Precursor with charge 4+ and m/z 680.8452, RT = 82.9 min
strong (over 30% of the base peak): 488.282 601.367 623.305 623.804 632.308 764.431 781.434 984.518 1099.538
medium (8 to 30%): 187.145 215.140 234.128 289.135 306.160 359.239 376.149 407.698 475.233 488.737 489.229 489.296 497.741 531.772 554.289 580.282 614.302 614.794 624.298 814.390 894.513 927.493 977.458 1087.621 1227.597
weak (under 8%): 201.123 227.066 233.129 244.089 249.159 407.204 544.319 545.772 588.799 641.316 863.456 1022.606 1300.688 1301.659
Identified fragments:
mz,ion
201.123,internal LS
359.239,y3
407.204,b7-H2O++
407.698,b7-NH3++
488.282,y4
488.737,b8-H2O++
489.229,b8-NH3++
497.741,b8++
545.772,b9-NH3++
554.289,b9++
588.799,b10-H2O++
601.367,y5
614.302,y10++
632.308,b11-H2O++
641.316,b11++
764.431,y6
814.390,b7-NH3
927.493,y7
977.458,b8-NH3
984.518,y8
1099.538,y9
1227.597,y10
Peptide candidates:
* QLSLHHDYISSLVQDGYYLEALR, probability 99%
PTMs: none | Error: -3.3 ppm | Explained intensity: 58% | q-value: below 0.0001 | Order not shown by the fragments: Q1-Y8, L12-V13, A21-R23

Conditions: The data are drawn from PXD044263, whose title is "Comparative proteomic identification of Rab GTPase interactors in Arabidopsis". The sample is from Arabidopsis thaliana. Conditions of this sample: strain: Col-0; material: roots; treatment: naphthyl acetic acid; dose: 5 µM; time: 3 days after treatment (17 days growth); medium: 0.3x Murashige and Skoog, 1% sucrose, liquid; extract: anti-GFP co-immunoprecipitation of crosslinked microsomes. Proteins were subjected to digestion with trypsin. The spectra were recorded on Q Exactive.